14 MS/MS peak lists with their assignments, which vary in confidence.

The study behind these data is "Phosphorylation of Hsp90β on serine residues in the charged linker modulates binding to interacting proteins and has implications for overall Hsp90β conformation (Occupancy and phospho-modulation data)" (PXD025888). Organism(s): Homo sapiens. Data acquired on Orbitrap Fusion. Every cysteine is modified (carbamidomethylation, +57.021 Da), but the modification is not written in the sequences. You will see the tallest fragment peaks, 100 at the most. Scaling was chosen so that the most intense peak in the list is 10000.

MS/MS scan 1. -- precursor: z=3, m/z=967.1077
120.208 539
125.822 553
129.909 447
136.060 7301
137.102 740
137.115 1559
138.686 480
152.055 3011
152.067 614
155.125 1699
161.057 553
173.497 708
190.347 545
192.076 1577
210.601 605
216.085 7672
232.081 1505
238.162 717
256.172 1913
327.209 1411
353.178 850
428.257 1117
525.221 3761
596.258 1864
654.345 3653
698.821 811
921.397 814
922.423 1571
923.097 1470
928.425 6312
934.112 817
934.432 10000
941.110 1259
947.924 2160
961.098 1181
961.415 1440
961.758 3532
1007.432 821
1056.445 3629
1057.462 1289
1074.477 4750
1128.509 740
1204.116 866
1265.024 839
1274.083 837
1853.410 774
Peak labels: nothing assigned
Interpretation: unassigned

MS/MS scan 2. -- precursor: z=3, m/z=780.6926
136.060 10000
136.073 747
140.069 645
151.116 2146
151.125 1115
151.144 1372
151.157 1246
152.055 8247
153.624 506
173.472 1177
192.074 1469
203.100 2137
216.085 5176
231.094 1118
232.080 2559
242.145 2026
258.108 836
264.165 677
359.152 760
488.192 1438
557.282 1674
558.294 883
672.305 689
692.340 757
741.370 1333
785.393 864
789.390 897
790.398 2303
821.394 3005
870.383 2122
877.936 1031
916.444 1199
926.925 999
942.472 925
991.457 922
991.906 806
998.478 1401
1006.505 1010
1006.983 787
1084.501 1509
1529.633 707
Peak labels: nothing assigned
Interpretation: none found

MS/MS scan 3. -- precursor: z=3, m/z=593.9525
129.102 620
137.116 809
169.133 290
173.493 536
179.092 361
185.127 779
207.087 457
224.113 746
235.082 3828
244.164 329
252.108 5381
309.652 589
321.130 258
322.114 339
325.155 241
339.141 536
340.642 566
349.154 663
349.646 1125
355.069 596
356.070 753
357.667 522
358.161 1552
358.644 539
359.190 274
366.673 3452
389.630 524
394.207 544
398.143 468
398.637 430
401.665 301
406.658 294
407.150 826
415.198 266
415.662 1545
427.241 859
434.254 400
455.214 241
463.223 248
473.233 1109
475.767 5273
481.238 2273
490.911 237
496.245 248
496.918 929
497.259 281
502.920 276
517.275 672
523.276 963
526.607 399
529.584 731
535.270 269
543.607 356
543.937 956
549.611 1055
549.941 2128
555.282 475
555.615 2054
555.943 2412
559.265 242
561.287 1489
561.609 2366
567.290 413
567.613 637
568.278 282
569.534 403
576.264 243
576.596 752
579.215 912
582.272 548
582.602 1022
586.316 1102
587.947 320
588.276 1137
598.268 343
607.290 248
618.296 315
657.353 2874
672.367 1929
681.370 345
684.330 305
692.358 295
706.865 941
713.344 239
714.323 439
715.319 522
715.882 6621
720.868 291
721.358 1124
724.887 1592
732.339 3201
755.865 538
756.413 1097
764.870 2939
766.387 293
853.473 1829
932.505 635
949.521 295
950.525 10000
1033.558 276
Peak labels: y9 = 950.525 | y14-H3PO4++ = 715.882 | b2 = 252.108 | y9++ = 475.767 | b2-NH3 = 235.082 | b7-H3PO4++ = 366.673 | b7-H3PO4 = 732.339 | y14++ = 764.870 | y6 = 657.353 | y15+++ = 555.943 | y13+++ = 481.238 | y13-H3PO4++ = 672.367 | y8 = 853.473 | b7++ = 415.662 | p-H3PO4+++ = 561.287 | p-NH3+++ = 588.276 | y13++ = 721.358 | y4 = 473.233 | y5 = 586.316 | y8++ = 427.241 | b7-NH3++ = 407.150 | y1 = 185.127 | a2 = 224.113 | y14-H2O++ = 755.865 | b3 = 339.141 | b3-NH3 = 322.114 | p-H2O+++ = 587.947 | y12-NH3++ = 684.330 | b7-H2O++ = 406.658 | y10-H3PO4 = 1033.558 | y3 = 359.190 | b8-H3PO4++ = 415.198 | b3-H2O = 321.130 | b6++ = 325.155
Interpretation: NHSGSR(+10.01)T(+79.97)PPVALNSSR(+10.01)
Conf.: fair
Next best: NHSGS(+79.97)R(+10.01)TPPVALNSSR(+10.01), speculative

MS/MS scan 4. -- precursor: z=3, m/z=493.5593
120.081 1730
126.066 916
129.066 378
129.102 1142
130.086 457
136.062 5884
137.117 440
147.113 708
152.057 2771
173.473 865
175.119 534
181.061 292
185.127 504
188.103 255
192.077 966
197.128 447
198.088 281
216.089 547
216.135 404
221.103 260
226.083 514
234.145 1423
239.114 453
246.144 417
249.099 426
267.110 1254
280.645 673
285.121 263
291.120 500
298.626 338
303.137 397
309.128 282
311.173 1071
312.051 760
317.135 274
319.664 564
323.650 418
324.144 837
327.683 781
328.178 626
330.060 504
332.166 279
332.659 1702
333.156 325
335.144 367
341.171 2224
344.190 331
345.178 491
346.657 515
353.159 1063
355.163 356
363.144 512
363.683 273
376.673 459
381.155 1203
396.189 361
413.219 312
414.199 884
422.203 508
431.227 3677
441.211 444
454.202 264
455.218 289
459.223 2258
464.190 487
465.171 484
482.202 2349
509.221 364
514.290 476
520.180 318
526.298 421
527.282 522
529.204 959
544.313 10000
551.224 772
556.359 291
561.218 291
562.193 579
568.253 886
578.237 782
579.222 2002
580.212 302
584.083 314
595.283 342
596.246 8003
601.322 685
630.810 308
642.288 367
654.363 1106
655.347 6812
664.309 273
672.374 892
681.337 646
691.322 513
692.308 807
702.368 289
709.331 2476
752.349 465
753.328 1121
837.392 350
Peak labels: y5-H3PO4 = 544.313 | b5 = 596.246 | y4-H3PO4 = 431.227 | b6 = 709.331 | b4 = 482.202 | b5-NH3 = 579.222 | y2 = 234.145 | HE internal = 267.110 | HEN internal = 381.155 | y1-H2O = 129.102 | y6-NH3 = 753.328 | b3 = 353.159 | y4 = 529.204 | y6-H3PO4 = 672.374 | a5 = 568.253 | b6-NH3 = 692.308 | b5-H2O = 578.237 | y1 = 147.113 | a6 = 681.337 | b6-NH3++ = 346.657 | b6-H2O = 691.322 | HEN-H2O internal = 363.144 | y3-NH3 = 345.178 | b4-H2O = 464.190 | b4-NH3 = 465.171 | y6-H2O++ = 376.673 | y1-NH3 = 130.086 | TH internal = 239.114 | HE-H2O internal = 249.099 | y2-H2O = 216.135 | y5 = 642.288 | b3-H2O = 335.144 | b6++ = 355.163 | b7 = 837.392 | b5++ = 298.626 | y3-H2O = 344.190 | b2-H2O = 198.088 | a4 = 454.202 | TH-H2O internal = 221.103 | a2 = 188.103
Interpretation: NTHENIQLS(+79.97)QSK
Conf.: good
Next best: none close

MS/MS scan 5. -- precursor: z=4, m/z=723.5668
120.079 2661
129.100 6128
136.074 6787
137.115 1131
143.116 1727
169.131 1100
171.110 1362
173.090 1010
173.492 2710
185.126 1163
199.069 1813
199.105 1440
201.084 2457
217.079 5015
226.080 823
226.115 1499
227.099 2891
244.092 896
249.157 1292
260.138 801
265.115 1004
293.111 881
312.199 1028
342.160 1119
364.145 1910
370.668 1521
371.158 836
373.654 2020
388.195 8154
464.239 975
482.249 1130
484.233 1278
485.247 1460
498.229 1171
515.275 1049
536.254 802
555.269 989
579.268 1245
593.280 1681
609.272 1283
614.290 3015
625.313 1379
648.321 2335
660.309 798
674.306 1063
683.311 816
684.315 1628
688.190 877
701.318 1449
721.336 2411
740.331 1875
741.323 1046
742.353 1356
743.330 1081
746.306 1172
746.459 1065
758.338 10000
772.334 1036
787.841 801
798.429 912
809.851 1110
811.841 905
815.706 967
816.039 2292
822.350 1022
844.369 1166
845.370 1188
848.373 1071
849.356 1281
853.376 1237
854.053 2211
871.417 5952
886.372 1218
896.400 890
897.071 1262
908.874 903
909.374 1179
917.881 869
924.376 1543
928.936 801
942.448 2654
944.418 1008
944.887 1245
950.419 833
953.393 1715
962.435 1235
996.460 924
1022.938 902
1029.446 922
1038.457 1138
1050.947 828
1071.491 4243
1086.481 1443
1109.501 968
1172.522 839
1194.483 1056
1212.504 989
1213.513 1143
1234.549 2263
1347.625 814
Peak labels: nothing assigned
Interpretation: no reliable match

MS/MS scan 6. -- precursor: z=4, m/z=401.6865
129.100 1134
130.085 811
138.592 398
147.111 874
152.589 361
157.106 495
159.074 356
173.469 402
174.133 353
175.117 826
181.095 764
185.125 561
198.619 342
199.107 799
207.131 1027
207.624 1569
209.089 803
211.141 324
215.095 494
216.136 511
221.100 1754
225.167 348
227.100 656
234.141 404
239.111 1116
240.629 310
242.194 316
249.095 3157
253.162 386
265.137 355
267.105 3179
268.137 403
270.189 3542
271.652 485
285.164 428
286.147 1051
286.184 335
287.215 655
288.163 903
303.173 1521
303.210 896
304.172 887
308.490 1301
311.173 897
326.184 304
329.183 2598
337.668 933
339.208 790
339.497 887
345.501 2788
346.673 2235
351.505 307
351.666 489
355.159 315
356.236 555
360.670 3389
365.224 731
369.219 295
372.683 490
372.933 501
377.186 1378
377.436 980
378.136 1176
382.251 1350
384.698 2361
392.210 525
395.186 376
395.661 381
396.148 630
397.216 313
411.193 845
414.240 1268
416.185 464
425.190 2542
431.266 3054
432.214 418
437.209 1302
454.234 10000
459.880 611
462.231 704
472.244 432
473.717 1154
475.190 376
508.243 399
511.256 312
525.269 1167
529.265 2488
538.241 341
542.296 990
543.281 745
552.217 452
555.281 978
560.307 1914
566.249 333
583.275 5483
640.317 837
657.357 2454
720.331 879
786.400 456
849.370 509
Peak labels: b4-H3PO4 = 454.234 | b5-H3PO4 = 583.275 | b2 = 270.189 | b6-H3PO4++ = 360.670 | EH internal = 267.105 | EH-H2O internal = 249.095 | y3 = 431.266 | y5++ = 329.183 | b7-H3PO4++ = 425.190 | y5 = 657.357 | y6-H2O++ = 384.698 | y4 = 560.307 | y3-NH3++ = 207.624 | p-H3PO4++++ = 377.186 | y7+++ = 308.490 | y3-NH3 = 414.240 | EHE-H2O internal = 378.136 | b8-H3PO4++ = 473.717 | y1-H2O = 129.100 | EH-CO internal = 239.111 | y4-H2O = 542.296 | p-H3PO4++++ isotope = 377.436 | y2 = 303.210 | b6-H3PO4 = 720.331 | y1 = 147.111 | y1-NH3 = 130.085 | EP-H2O internal = 209.089 | EP-CO internal = 199.107 | b3-H3PO4 = 339.208 | y4-NH3 = 543.281 | y7++ = 462.231 | EP internal = 227.100 | EHE internal = 396.148 | y3++ = 216.136 | b7-H3PO4 = 849.370 | y4-H2O++ = 271.652 | y6 = 786.400 | QR internal = 285.164 | b2-NH3 = 253.162 | b9-H3PO4++ = 538.241 | y2-NH3 = 286.184 | a2 = 242.194 | PEQ internal = 355.159 | PEQR internal = 511.256 | y8+++ = 351.505
Interpretation: RLS(+79.97)DEHEPEQRK
Conf.: firm
Next best: none close

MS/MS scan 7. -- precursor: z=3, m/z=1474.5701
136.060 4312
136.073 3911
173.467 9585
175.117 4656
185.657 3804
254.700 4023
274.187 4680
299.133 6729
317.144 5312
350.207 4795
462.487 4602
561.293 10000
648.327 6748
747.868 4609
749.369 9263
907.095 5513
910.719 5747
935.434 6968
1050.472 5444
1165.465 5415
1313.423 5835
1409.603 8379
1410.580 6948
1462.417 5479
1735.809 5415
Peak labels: nothing assigned
Interpretation: unidentified

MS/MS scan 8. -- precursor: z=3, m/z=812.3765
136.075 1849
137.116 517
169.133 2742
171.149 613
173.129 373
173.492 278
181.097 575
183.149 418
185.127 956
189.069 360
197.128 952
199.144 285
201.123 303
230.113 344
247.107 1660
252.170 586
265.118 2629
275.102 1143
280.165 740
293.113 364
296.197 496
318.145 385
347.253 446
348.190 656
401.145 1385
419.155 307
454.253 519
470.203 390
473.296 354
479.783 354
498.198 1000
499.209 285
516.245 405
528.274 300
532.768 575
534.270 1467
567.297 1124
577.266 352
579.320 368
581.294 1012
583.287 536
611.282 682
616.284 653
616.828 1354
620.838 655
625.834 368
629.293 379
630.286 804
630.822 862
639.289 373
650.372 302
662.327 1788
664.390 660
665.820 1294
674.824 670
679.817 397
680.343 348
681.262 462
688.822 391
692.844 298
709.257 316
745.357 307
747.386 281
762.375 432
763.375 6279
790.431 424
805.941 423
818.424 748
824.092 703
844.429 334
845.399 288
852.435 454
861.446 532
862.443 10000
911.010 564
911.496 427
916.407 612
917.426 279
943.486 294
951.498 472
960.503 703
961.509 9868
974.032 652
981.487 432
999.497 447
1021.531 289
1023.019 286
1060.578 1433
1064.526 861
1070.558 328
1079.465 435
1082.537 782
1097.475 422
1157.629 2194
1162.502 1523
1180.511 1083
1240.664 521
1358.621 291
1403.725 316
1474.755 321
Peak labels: y6 = 862.443 | y7 = 961.509 | y5 = 763.375 | PV-CO internal = 169.133 | a2 = 265.118 | y9 = 1157.629 | immonium Y = 136.075 | y4 = 662.327 | y3 = 534.270 | y8 = 1060.578 | b2-H2O = 275.102 | b10-H3PO4 = 1180.511 | y1 = 185.127 | PV internal = 197.128 | y2 = 348.190 | y10-H3PO4++ = 620.838 | VV-CO internal = 171.149 | b8-H2O = 916.407 | y15-H3PO4++ = 911.010 | y10-H3PO4 = 1240.664 | PVV internal = 296.197 | b9-H3PO4 = 999.497 | PLK(+8.01) internal = 347.253 | b9-H2O = 1079.465 | PLK(+8.01)AYT(+79.97) internal = 762.375 | y15-H3PO4++ isotope = 911.496 | y13-H3PO4++ = 805.941 | b9 = 1097.475 | b12-H3PO4++ = 688.822 | b6-H3PO4 = 629.293 | b11-H3PO4++ = 639.289 | VT-CO internal = 173.129 | y9++ = 579.320 | b2 = 293.113 | TQ internal = 230.113 | y6-H2O = 844.429 | b6-H2O = 709.257 | y11-H3PO4 = 1403.725 | b4-H3PO4 = 419.155 | y5-H2O = 745.357 | VT internal = 201.123 | y17-H3PO4++ = 1023.019 | VV internal = 199.144
Interpretation: EYGS(+79.97)PLK(+8.01)AYT(+79.97)PVVVTQWYR(+10.01)
Conf.: firm
Next best: none close

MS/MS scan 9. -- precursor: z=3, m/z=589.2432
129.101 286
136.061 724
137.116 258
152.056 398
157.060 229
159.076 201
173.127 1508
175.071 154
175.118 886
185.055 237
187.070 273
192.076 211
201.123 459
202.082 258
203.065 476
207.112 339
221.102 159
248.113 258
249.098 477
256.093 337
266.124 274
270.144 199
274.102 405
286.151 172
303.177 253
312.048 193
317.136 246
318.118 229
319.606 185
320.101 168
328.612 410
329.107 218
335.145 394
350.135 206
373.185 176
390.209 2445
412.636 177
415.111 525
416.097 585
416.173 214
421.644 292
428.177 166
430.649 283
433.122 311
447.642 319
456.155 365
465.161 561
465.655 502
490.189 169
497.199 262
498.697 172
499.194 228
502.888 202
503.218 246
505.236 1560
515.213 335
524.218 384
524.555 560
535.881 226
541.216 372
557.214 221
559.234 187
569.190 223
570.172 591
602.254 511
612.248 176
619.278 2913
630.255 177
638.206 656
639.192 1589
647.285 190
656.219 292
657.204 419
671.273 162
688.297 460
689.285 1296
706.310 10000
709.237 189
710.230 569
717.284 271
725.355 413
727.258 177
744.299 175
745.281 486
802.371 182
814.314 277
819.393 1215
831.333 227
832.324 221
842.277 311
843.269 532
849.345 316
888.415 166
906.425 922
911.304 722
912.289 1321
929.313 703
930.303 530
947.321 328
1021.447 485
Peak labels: y6 = 706.310 | y5 = 619.278 | y3 = 390.209 | y4 = 505.236 | SL-CO internal = 173.127 | y6-NH3 = 689.285 | y7 = 819.393 | y8 = 906.425 | y1 = 175.118 | b9-H2O = 929.313 | b5-NH3 = 570.172 | b3-NH3 = 416.097 | b9-H2O++ = 465.161 | b8-NH3 = 843.269 | b9-NH3 = 930.303 | b3-H2O = 415.111 | y5-NH3 = 602.254 | b9-NH3++ = 465.655 | y9 = 1021.447 | b2-NH3 = 249.098 | DS internal = 203.065 | y6-H2O = 688.297 | SL internal = 201.123 | b6-NH3 = 657.204 | b6-H2O++ = 328.612 | SAD internal = 274.102 | b3-H3PO4 = 335.145 | SAD-H2O internal = 256.093 | PGSADS internal = 515.213 | b9 = 947.321 | b9-H3PO4 = 849.345 | b8-H2O = 842.277 | b3 = 433.122 | b6-H2O = 656.219 | b8-H2O++ = 421.644 | b8++ = 430.649 | b2 = 266.124 | AD internal = 187.070 | b2-H2O = 248.113 | SN internal = 202.082 | y2 = 303.177 | DS-H2O internal = 185.055 | b5-H2O = 569.190 | b6-NH3++ = 329.107 | SA internal = 159.076 | b7-H3PO4 = 647.285 | y7-NH3 = 802.371 | b7-H2O = 727.258 | y3-NH3 = 373.185 | y2-NH3 = 286.151 | PGSAD internal = 428.177 | y8-H2O = 888.415 | DS-CO internal = 175.071
Interpretation: QHS(+79.97)PGSADSLSNDSQR
Conf.: firm
Next best: none close

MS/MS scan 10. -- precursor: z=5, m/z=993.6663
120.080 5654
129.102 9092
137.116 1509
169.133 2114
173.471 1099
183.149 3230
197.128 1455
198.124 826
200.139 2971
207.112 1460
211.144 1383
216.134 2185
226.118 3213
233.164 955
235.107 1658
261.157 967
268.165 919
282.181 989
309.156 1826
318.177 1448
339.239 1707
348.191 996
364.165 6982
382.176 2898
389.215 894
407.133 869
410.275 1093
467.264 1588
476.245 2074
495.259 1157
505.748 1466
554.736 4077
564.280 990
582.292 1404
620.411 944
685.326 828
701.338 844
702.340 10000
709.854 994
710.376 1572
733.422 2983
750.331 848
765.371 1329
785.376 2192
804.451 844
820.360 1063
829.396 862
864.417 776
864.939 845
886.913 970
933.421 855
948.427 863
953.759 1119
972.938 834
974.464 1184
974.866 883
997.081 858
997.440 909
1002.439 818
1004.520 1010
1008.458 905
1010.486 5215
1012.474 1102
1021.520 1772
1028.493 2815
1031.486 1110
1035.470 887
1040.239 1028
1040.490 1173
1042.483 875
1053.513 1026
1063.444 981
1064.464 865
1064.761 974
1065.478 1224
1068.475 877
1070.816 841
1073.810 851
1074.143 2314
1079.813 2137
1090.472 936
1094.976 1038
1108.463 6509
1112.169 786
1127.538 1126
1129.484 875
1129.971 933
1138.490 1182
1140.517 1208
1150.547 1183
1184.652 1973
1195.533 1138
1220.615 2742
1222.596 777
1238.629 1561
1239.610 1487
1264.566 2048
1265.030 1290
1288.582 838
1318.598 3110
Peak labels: y7 = 702.340 | y1-H2O = 129.102 | b3-H2O = 364.165 | y10 = 1108.463 | immonium F = 120.080 | y10-H3PO4 = 1010.486 | y10++ = 554.736 | PI-CO internal = 183.149 | PQ internal = 226.118 | y12 = 1318.598 | AK internal = 200.139 | b3 = 382.176 | y12-H3PO4 = 1220.615 | y8-H3PO4 = 785.376 | SK internal = 216.134 | b28+++ = 1079.813 | PV-CO internal = 169.133 | y5 = 476.245 | b9 = 1021.520 | KPI internal = 339.239 | b2 = 235.107 | a4 = 467.264 | b6 = 710.376 | y10-H3PO4++ = 505.748 | a2 = 207.112 | PV internal = 197.128 | y3 = 318.177 | b5 = 582.292 | PI internal = 211.144 | b13++ = 765.371 | b20++ = 1138.490 | b4 = 495.259 | b25+++ = 953.759 | PIAK internal = 410.275 | b19++ = 1094.976 | y19++ = 1053.513 | SFL internal = 348.191 | b5-H2O = 564.280 | PIA internal = 282.181 | b15++ = 886.913 | y2 = 261.157 | PIAKPI internal = 620.411 | b20-NH3++ = 1129.971 | y4 = 389.215 | b20-H2O++ = 1129.484 | PQT(+79.97) internal = 407.133 | b14++ = 829.396 | b12++ = 701.338 | b17++ = 972.938 | PQ-CO internal = 198.124 | b29+++ = 1112.169
Interpretation: FSFLSKPVDENHQQDGDEDSLVSHFYTNPIAKPIPQT(+79.97)PESAGNK
Conf.: firm
Next best: none close

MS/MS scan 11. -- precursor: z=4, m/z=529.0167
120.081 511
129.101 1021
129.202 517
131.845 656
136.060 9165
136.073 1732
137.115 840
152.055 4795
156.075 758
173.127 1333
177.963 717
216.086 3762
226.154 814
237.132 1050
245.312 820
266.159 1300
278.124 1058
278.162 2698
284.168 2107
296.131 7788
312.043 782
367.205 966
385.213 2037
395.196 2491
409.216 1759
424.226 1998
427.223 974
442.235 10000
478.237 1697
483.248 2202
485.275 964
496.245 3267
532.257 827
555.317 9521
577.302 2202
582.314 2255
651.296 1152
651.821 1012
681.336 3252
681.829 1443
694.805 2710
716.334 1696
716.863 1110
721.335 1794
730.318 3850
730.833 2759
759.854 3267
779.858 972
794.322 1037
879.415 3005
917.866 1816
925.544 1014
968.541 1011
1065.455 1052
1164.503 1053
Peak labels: y4 = 442.235 | y5 = 555.317 | b3 = 296.131 | b15++ = 730.318 | b5 = 496.245 | y15++ = 759.854 | b15-H3PO4++ = 681.336 | b10-H3PO4 = 879.415 | b14++ = 694.805 | y5++ = 278.162 | b4 = 395.196 | PKGEAV internal = 582.314 | PKGEA internal = 483.248 | b6-H2O = 577.302 | y2 = 284.168 | y3 = 385.213 | y4-H2O = 424.226 | AHVT internal = 409.216 | b5-H2O = 478.237 | b15-H3PO4++ isotope = 681.829 | y2-H2O = 266.159 | b3-H2O = 278.124 | HV internal = 237.132 | y1-H2O = 129.101 | b16++ = 779.858 | y3-H2O = 367.205 | PK internal = 226.154
Interpretation: SAHVTVSGGT(+79.97)PKGEAVLGTHK
Conf.: fair
Next best: SAHVTVS(+79.97)GGTPKGEAVLGTHK, speculative

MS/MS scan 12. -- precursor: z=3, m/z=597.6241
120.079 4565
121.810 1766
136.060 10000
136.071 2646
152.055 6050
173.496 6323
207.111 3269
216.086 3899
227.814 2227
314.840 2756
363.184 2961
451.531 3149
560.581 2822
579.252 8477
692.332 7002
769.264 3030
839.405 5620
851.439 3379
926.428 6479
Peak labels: nothing assigned
Interpretation: unidentified

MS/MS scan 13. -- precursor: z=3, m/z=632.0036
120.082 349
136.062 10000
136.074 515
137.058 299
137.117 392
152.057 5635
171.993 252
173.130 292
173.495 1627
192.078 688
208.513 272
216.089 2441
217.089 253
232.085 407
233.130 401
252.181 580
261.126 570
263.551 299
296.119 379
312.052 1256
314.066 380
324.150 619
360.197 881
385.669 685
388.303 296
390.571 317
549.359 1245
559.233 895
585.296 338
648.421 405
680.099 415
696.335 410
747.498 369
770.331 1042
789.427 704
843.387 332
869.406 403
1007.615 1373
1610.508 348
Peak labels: nothing assigned
Interpretation: unassigned

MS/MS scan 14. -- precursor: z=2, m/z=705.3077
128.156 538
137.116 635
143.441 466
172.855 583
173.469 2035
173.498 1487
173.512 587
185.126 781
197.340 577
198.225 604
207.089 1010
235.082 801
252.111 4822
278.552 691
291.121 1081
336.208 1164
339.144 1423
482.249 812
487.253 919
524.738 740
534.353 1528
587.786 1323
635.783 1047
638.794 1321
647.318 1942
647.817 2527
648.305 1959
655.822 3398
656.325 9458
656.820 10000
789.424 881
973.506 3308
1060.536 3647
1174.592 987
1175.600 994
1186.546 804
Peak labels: nothing assigned
Interpretation: none found